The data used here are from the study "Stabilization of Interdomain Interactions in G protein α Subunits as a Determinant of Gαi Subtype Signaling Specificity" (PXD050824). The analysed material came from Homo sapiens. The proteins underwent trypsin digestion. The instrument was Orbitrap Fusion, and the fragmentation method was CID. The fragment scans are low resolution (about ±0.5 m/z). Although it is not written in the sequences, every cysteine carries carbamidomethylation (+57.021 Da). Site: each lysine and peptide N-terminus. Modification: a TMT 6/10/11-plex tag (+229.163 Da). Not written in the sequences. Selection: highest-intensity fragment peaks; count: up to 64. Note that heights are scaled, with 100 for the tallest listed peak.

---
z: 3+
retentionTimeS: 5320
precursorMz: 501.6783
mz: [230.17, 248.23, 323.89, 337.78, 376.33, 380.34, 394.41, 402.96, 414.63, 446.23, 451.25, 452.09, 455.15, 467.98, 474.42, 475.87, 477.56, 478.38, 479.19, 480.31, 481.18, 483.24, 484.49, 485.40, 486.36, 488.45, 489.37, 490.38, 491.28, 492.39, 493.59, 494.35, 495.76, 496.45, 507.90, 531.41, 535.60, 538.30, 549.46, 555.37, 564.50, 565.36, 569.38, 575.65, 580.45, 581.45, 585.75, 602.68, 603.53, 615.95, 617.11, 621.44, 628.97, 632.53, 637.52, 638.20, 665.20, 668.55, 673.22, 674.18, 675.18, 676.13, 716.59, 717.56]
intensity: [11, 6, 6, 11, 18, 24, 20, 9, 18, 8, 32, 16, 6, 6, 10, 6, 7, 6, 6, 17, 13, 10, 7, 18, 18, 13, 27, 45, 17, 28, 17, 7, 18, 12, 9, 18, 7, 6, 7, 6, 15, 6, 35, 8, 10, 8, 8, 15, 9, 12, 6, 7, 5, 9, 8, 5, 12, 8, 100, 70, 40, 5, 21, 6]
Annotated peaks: 376.33: y1; 489.37: y2; 602.68: y3; 716.59: y4; 337.78: b2 2+; 394.41: b3 2+; 451.25: b4 2+; 507.90: b5 2+; 564.50: b6 2+; 717.56: y4 13C
Peptide matches:
* KSINIIK [0.60]
* KSLNLLK [0.25]
* SKNILIK [0.05]
Observed mass: 1502.013 Da